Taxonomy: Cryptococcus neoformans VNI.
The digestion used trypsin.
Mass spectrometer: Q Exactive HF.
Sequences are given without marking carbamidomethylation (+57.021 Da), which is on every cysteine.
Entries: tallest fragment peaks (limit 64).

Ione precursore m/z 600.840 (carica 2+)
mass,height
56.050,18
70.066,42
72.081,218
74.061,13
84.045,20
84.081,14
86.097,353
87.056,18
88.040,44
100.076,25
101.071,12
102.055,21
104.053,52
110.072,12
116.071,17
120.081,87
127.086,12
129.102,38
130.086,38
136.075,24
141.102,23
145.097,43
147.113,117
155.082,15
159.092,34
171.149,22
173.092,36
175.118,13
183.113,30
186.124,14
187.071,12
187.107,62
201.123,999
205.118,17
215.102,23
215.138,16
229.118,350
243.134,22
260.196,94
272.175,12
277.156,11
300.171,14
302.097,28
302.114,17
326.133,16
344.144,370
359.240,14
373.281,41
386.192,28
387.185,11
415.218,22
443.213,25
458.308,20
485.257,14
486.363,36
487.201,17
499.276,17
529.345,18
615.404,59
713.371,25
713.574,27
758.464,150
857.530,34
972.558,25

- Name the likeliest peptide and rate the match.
  DLDVE(me)ELIIK (very likely)

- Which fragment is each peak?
  m/z 201.12: a2
m/z 344.14: b3
m/z 86.10: imm(L/I)
m/z 229.12: b2
m/z 72.08: imm(V)
m/z 758.46: y6
m/z 147.11: y1
m/z 260.20: y2
m/z 187.11: internal-DV-CO
m/z 615.40: y5
m/z 88.04: a1
m/z 373.28: y3
m/z 130.09: y1-NH3
m/z 129.10: y1-H2O
m/z 486.36: y4
m/z 857.53: y7
m/z 386.19: internal-E(me)EL
m/z 443.21: b4
m/z 972.56: y8
m/z 215.10: internal-DV
m/z 415.22: a4
m/z 243.13: internal-VE(me)
m/z 102.06: imm(E)
m/z 84.05: imm(E-H2O)
m/z 487.20: internal-DVE(me)E
m/z 499.28: internal-E(me)ELI
m/z 215.14: internal-VE(me)-CO
m/z 326.13: b3-H2O
m/z 84.08: imm(K-NH3)
m/z 485.26: internal-VE(me)EL

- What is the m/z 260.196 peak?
  The peak at m/z 260.196 belongs to y2, i.e. the last 2 residues (IK), charge 1+.

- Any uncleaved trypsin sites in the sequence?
  There are none.